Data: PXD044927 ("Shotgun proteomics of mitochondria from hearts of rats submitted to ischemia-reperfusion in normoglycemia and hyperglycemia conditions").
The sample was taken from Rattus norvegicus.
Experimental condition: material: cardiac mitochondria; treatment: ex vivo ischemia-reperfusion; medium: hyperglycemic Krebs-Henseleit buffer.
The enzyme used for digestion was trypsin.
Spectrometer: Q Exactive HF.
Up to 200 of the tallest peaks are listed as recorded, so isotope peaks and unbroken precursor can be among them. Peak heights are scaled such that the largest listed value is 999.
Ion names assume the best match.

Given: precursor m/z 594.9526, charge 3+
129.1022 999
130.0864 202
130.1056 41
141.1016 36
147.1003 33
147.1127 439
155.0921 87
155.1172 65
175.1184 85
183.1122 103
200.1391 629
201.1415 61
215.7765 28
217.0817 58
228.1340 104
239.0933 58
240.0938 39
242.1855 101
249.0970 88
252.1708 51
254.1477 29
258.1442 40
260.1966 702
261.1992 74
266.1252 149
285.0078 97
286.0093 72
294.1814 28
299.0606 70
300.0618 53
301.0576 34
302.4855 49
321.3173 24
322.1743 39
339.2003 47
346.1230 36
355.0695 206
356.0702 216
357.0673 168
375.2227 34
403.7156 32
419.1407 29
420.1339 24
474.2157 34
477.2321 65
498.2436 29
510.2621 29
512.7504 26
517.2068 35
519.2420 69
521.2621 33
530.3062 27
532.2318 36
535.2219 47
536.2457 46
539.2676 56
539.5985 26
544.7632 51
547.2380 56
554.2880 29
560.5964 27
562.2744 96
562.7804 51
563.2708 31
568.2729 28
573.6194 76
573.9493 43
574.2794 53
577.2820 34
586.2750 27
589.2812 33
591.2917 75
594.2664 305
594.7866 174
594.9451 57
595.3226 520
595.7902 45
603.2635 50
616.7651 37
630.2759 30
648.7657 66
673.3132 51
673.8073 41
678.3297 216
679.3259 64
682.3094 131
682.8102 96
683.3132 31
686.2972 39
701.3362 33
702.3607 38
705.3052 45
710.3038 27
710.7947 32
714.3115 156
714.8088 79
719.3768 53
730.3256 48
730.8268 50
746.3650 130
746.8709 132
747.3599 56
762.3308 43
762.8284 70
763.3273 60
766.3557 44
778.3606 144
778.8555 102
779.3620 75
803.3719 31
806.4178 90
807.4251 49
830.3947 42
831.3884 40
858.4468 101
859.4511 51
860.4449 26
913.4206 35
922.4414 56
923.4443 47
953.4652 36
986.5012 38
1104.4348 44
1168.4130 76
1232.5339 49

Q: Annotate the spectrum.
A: 147.1127: y1, 260.1966: y2, 375.2227: y3, 591.2917: y5, 678.3297: y6, 806.4178: y7, 403.7156: y7²⁺, 953.4652: y8, 477.2321: y8²⁺, 714.3115: y12²⁺, 778.3606: y13²⁺, 519.2420: y13³⁺, 228.1340: b2, 701.3362: b6, 830.3947: b7, 762.3308: b13²⁺, 129.1022: y1-H2O, 130.0864: y1-NH3, 242.1855: y2-H2O, 574.2794: y5-NH3, 682.3094: y12-CH4SO²⁺, 705.3052: y12-H2O²⁺, 746.3650: y13-CH4SO²⁺, 339.2003: b3-NH3, 554.2880: b5-H2O, 913.4206: b8-CH4SO, 200.1391: a2, 573.6194: precursor-CH4SO³⁺, 589.2812: precursor-NH3³⁺, 346.1230: internal SEE, 419.1407: internal SSED, 474.2157: internal KSEE, 130.1056: y1-H2O M+1, 201.1415: a2 M+1, 261.1992: y2 M+1, 573.9493: precursor-CH4SO³⁺ M+1, 682.8102: y12-CH4SO²⁺ M+1, 683.3132: y12-CH4SO²⁺ M+2, 714.8088: y12²⁺ M+1, 746.8709: y13-CH4SO²⁺ M+1, 762.8284: b13²⁺ M+1, 763.3273: b13²⁺ M+2, 778.8555: y13²⁺ M+1, 779.3620: y13²⁺ M+2, 807.4251: y7 M+1

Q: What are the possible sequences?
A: {"NLKSEEEM(ox)KSSEDLK": "very high"}